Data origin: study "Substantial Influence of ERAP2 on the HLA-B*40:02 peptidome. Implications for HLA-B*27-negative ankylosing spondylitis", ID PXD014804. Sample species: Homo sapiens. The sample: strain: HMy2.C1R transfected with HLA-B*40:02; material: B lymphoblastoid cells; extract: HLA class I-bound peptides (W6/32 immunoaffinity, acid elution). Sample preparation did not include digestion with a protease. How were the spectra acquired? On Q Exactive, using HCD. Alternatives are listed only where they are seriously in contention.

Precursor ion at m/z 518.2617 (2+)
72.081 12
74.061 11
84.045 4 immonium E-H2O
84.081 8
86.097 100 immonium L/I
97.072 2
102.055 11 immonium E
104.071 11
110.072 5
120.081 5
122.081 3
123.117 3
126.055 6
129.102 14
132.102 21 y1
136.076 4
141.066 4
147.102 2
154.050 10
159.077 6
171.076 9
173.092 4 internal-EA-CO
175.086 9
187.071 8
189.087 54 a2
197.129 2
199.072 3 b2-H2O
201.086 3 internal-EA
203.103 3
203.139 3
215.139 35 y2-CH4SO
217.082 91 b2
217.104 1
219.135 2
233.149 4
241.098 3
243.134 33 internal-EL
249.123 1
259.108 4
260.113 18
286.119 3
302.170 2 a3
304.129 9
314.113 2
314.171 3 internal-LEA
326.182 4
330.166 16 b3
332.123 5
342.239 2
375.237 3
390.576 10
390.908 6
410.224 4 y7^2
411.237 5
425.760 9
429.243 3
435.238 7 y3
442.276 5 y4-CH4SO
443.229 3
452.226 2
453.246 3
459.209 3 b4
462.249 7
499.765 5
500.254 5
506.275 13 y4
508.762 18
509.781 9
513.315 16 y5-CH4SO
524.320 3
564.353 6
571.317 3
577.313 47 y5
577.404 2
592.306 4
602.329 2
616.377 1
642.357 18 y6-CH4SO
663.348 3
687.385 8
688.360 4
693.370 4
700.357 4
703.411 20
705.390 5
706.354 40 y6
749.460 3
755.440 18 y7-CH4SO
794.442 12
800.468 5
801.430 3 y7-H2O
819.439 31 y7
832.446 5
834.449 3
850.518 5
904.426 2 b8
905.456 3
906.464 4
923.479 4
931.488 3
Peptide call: SELEAARM[Oxidation]L, high
Calculated mass: 1034.5066 Da
Precursor error: +2.1 ppm
Explained intensity: 59%
Bonds covered: 6 of 8
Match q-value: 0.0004
Neutral mass: 1034.509 Da
Order taken from the database: S1-E2, R7-M8